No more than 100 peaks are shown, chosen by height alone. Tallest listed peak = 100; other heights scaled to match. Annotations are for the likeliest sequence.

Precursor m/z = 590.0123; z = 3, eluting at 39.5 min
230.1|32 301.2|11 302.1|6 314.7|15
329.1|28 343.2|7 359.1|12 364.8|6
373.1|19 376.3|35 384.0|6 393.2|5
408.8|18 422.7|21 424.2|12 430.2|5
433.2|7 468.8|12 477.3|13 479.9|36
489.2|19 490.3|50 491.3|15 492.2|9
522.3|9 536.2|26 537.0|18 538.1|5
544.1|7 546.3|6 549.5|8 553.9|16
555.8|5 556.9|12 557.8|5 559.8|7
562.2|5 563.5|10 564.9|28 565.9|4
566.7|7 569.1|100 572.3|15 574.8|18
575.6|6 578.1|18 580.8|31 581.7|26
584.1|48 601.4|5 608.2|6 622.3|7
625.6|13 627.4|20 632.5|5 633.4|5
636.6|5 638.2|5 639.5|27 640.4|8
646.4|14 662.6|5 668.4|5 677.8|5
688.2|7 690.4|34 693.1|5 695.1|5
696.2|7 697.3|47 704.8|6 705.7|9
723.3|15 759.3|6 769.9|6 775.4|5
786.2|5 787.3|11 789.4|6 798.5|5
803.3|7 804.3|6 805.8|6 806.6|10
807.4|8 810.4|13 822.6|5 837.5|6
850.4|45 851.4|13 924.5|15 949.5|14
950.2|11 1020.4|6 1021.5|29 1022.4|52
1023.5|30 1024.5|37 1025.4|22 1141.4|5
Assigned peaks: {"376.3": "y1", "477.3": "y2", "697.3": "y4", "810.4": "y5", "924.5": "y6", "580.8": "y8^2", "490.3": "y11^3", "301.2": "b1", "608.2": "b4", "422.7": "b6^2", "479.9": "b7^2", "536.2": "b8^2", "564.9": "b9^2", "646.4": "b10^2", "584.1": "precursor-H2O^3"}
Possible identities: {"[TMT6plex]-AVHAHVNLGYTK[TMT6plex]": "almost certain"}
Modified residues: a TMT 6/10/11-plex tag on the N-terminus and a TMT 6/10/11-plex tag on K12
Calculated mass: 1767.0197 Da
Precursor mass error: -2.6 ppm
Cleavages seen: 8 of 11
From protein: Protein NipSnap homolog 3A (NIPSNAP3A, Q9UFN0)

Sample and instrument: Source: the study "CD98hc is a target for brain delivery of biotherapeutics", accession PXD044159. The biological material was derived from Homo sapiens. Cleavage enzyme: trypsin. Mass spectrometer Orbitrap Fusion, fragmentation CID. MS2 resolution: low (0.5 m/z tolerance).